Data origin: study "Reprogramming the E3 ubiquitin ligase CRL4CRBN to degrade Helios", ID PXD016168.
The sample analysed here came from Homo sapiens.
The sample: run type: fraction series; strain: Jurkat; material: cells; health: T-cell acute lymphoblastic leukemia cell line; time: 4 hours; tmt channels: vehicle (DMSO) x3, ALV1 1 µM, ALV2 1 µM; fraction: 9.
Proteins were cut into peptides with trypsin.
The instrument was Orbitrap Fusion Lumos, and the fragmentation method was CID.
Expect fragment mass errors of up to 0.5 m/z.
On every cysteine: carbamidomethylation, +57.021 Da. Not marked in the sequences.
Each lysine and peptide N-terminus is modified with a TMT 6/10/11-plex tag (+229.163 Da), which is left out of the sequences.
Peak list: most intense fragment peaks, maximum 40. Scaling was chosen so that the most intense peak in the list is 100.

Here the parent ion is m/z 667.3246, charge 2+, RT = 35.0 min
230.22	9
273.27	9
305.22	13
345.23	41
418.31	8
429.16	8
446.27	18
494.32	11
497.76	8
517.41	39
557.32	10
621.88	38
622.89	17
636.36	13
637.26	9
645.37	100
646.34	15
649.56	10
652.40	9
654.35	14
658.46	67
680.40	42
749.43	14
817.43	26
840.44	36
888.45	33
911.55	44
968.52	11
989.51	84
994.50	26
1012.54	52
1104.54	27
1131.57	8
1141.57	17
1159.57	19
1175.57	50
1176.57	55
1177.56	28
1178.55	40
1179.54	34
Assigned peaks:
494.32 y4
654.35 y5 +C
817.43 y6 +Y
888.45 y7 +A
989.51 y8 +T
345.23 b1 +D
446.27 b2 +T
517.41 b3 +A
680.40 b4 +Y
840.44 b5 +C
911.55 b6 +A
1012.54 b7 +T
1159.57 b8 +F
305.22 y2-17
636.36 y5-18
429.16 b2-17
994.50 b7-18
1141.57 b8-18
418.31 a2
652.40 a4
1131.57 a8
658.46 precursor-18^2
Suggested sequence: DTAYCATFR (very strong, 99%)
Mods: only the fixed ones
Calculated monoisotopic mass: 1332.6335 Da
Intensity explained: 57%
Cleavages seen: 8 of 8
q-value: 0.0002
Order not shown by the fragments: none